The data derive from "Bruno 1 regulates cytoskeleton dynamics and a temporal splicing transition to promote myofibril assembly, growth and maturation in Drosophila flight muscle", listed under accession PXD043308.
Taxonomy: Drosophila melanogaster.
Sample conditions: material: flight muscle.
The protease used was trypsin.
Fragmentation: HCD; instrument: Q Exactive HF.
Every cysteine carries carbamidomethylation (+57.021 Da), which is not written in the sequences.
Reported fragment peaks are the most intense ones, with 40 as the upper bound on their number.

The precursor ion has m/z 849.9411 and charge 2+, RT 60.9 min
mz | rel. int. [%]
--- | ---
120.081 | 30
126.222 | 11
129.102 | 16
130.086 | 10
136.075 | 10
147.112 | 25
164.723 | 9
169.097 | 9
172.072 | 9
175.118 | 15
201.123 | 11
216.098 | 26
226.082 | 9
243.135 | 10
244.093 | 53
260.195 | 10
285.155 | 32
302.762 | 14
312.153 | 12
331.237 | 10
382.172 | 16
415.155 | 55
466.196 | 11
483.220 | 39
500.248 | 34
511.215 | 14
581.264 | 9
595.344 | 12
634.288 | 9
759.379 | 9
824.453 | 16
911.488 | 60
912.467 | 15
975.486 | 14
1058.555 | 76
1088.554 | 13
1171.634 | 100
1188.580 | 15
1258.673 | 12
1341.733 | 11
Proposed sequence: NENGIIFSGTATYALK (confident)
PTMs: none
Molecular formula: C76H119N19O25
Calculated monoisotopic mass: 1697.8625 Da
Precursor error: +3.1 ppm
Bond coverage: 11 of 15
Protein match: Apolipophorins (apolpp, Q9V496)
Organism: Drosophila melanogaster
Observed mass: 1697.868 Da
Peak labels: [(147.112, "y1"), (260.195, "y2"), (331.237, "y3"), (595.344, "y5"), (824.453, "y8"), (911.488, "y9"), (1058.555, "y10"), (1171.634, "y11"), (1341.733, "y13"), (244.093, "b2"), (415.155, "b4"), (129.102, "y1-H2O"), (130.086, "y1-NH3"), (226.082, "b2-H2O"), (511.215, "b5-NH3"), (216.098, "a2"), (172.072, "int NG"), (285.155, "int NGI"), (120.081, "immonium F"), (136.075, "immonium Y")]